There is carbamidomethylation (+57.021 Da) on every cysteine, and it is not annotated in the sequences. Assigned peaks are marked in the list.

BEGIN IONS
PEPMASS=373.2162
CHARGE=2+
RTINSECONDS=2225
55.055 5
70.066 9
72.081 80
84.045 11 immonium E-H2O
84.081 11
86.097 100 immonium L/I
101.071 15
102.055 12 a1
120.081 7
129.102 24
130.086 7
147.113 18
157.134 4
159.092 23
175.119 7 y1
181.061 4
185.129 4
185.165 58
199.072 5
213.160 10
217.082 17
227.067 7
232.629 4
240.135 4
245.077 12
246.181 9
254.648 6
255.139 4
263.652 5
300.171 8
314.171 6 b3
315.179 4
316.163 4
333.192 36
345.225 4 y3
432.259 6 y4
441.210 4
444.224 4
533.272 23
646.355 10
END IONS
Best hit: EALSGLR
Match confidence: 80%
Alternatives: AELGVTR (10%)
Precursor neutral mass: 744.418 Da

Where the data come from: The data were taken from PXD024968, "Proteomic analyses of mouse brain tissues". Sample species: Mus musculus. The study examines brain proteome changes in a creatine transporter (Slc6a8) knockout mouse model of creatine transporter deficiency and the effect of intranasal dodecyl creatine ester treatment. Label-free proteomics was done on cortex, hippocampus, cerebellum, brain stem and muscle from wild-type, vehicle-treated knockout and treated knockout mice (8 per group). This run set holds vehicle-treated knockout and wild-type mice. Protein cleavage by trypsin. The fragmentation method was HCD, and the measurements were made on Q Exactive HF.